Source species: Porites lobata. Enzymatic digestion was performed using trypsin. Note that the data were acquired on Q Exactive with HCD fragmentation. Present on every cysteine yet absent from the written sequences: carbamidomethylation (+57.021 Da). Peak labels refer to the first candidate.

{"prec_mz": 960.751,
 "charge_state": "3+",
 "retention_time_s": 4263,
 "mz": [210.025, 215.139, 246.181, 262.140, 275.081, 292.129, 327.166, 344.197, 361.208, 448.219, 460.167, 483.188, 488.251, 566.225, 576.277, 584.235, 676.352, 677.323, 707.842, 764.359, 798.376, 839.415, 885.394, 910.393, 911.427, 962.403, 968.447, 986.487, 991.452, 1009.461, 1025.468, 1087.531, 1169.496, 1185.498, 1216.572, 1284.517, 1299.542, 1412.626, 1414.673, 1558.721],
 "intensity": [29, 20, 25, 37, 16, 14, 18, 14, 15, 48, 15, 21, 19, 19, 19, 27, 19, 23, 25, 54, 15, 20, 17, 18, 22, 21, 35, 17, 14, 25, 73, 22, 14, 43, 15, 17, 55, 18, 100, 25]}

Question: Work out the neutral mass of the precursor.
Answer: Computed: 2879.231 Da. Method: (m/z − 1.00728) × 3.

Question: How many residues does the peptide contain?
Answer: The peptide is 25 residues long.

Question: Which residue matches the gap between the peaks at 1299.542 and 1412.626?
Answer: It works out to 113.084, which fits leucine or isoleucine (L/I) (residue mass 113.084).

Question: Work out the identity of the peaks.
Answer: 262.140 = y2 +DK, 448.219 = y3 +W, 576.277 = y4 +Q, 677.323 = y5 +T, 764.359 = y6 +S, 911.427 = y7 +F, 968.447 = y8 +G, 1025.468 = y9 +G, 1185.498 = y10 +C, 1299.542 = y11 +N, 1412.626 = y12 +L, 483.188 = b4, 584.235 = b5 +T, 910.393 = b8 +PTQ, 1009.461 = b9 +V, 566.225 = b5-H2O, 991.452 = b9-H2O, 275.081 = internal NC, 292.129 = internal GFS, 327.166 = internal PTQ, 460.167 = internal TDNE

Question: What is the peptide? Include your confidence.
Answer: YGFDTPTQVTDNELNCGGFSTQWDK
Certainty: 0.99